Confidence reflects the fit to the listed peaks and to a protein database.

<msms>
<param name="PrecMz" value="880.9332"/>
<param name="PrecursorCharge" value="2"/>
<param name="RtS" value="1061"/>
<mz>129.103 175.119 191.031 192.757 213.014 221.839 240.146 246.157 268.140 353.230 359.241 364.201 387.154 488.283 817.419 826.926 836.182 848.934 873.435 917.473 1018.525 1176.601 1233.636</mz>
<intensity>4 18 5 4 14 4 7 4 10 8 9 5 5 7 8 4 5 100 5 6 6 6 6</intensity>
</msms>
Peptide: [Gln->pyro-Glu]-QRLM[Oxidation]GGTTTAQEEIAR
Confidence: very high
Other candidates: none in contention
Mass error: -0.3 ppm
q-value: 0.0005
Taxon: Nitrospira moscoviensis
Neutral mass: 1759.852 Da
Residues whose order the peaks leave open: Q1-R2, L3-G5, G6-T7, T9-E12
Fragment matches: y(1) (175.119), y(2) (246.157), y(3) (359.241), y(4) (488.283), y(8) (917.473), y(9) (1018.525), y(11) (1176.601), b(2) (268.140), b(3)-NH3 (364.201), a(2) (240.146), a(3) (353.230), p-CH4SO++ (848.934), QEE internal (387.154)

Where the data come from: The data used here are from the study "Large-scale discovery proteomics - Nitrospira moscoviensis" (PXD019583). The sample under study is from Nitrospira moscoviensis. Recorded for this sample: strain: M-1; genome: NZ_CP011801.1; material: cells; medium: NOB mineral salts medium with nitrite; setting: membrane bioreactor, steady state; extract: membrane protein fraction (DDM solubilised). Digestion: trypsin. The mass spectrometer used for acquisition was Q Exactive.